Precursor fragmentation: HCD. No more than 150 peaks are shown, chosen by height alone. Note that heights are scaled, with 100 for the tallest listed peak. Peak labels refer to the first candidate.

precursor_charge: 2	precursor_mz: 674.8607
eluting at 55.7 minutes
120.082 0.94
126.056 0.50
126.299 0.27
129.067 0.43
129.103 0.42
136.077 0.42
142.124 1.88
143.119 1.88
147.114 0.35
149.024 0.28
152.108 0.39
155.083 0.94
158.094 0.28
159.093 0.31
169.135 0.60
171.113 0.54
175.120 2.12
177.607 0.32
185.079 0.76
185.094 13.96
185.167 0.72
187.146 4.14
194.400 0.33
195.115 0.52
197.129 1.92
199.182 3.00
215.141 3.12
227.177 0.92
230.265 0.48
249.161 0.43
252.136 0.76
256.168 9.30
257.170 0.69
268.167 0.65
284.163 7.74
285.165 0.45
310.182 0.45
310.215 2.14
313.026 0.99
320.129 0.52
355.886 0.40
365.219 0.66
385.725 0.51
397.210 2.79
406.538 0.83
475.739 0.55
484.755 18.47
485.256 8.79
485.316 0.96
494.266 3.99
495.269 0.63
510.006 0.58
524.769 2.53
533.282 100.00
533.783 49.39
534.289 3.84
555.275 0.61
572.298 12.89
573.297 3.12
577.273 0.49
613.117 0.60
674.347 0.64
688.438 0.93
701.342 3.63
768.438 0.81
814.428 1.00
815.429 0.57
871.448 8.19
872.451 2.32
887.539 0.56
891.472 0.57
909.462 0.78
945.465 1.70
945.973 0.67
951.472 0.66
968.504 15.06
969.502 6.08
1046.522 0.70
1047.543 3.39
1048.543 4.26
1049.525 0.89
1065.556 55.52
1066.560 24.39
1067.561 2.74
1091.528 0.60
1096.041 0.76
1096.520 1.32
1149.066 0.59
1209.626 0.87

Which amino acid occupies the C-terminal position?
R = arginine.

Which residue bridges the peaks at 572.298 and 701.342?
The separation is 129.044, consistent with glutamate (E) at residue mass 129.043.

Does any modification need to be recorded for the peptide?
Yes, acetylation on the N-terminus.

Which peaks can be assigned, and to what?
y1 +R 175.120
y4 +PWN 572.298
y5 +E 701.342
y6 +L 814.428
y7 +G 871.448
y8 +P 968.504
y8^2 484.755
y9 +P 1065.556
y9^2 533.282
b2 +[Acetyl]-AA 185.094
b3 +V 284.163
y1-17 158.094
y4-17 555.275
y8-17 951.472
y9-18 1047.543
y9-17^2 524.769
a3 256.168
internal AV-28 143.119
internal PG 155.083
internal VP-28 169.135
internal AV 171.113
internal PP 195.115
internal VP 197.129
internal PPG 252.136
internal AVP 268.167
internal AVPP 365.219
internal PGLE 397.210
internal PPGLE 494.266
imm(W) 159.093
a3 13C 257.170
b3 13C 285.165
y8^2 13C 485.256
internal PPGLE 13C 495.269
y9^2 13C 533.783
y9^2 13C2 534.289
y4 13C 573.297
y6 13C 815.429
y7 13C 872.451
y8 13C 969.502
y9-18 13C 1048.543
y9 13C 1066.560
y9 13C2 1067.561

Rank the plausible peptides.
[Acetyl]-AAVPPGLEPWNR (prob. 99%)